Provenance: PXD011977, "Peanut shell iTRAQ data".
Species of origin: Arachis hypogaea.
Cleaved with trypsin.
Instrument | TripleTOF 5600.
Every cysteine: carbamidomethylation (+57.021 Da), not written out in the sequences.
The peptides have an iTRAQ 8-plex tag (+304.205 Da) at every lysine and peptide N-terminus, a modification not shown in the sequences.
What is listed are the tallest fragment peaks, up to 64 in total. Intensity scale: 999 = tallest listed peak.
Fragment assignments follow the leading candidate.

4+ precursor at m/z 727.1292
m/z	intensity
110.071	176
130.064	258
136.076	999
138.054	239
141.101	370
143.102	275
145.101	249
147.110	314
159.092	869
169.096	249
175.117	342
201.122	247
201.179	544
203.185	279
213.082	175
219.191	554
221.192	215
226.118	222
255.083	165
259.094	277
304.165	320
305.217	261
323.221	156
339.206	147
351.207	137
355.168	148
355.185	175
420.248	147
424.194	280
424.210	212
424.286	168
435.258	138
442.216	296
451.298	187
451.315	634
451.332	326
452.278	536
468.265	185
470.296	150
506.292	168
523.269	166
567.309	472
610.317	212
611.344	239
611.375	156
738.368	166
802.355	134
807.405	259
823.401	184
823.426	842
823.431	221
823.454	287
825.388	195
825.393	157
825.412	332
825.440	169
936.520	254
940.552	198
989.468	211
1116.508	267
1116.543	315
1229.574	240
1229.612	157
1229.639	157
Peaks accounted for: imm Y = 136.076; imm W = 159.092; y3-NH3²⁺ = 355.185; a1 = 424.286; y1 = 451.315; b1 = 452.278; b2 = 567.309; y2 = 611.344; b4 = 738.368; b5-H2O = 807.405; y4 = 823.426; b5 = 825.412; y5 = 936.520; b7 = 1116.543; b8 = 1229.612
First choice: FN[+0.9840]GNSYQLPAWSVSILPDCK (firm)
PTMs: deamidation on N2
Formula: C118[13C]14H201N31[15N]2O38S
Calculated mass: 2904.4941 Da
Precursor error: -2.2 ppm
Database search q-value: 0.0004
Observed mass: 2904.488 Da
Order not shown by the fragments: G3-N4, Y6-Q7, P9-I15, P17-D18